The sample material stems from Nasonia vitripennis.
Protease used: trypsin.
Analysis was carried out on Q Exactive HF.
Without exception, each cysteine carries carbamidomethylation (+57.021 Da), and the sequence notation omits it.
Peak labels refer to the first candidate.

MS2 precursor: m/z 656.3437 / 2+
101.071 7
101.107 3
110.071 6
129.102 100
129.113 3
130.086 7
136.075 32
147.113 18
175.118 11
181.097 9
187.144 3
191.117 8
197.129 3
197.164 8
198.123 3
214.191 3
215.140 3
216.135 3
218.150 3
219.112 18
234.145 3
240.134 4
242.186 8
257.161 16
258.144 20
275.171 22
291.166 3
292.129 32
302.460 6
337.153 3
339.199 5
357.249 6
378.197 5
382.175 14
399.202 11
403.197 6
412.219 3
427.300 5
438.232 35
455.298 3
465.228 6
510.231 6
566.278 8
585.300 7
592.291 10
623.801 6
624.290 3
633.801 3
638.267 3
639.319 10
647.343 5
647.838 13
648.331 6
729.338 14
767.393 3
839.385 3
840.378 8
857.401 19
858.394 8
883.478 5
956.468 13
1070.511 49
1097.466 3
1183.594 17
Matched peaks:
ion	m/z
y1+	147.113
y2+	234.145
y3+	291.166
y4+	378.197
y5+	465.228
y6+	566.278
y7+	729.338
y8+	857.401
y9+	956.468
y10+	1070.511
y11+	1183.594
b2+	242.186
b4+	455.298
y1-H2O+	129.102
y1-NH3+	130.086
y2-H2O+	216.135
y8-H2O+	839.385
y8-NH3+	840.378
b3-NH3+	339.199
a1+	101.107
a2+	214.191
a4+	427.300
p-H2O++	647.343
p-NH3++	647.838
imm(Q)	101.071
imm(Y)	136.075
First choice: KINVQYTSSGSK (good)
PTMs: none
Calculated mass: 1310.6830 Da
Precursor mass error: -7.8 ppm
Backbone bonds with an ion: 11 of 11
From protein: RRM domain-containing protein (A0A7M7H1Y0)
Position in protein: 514-525
Organism: Nasonia vitripennis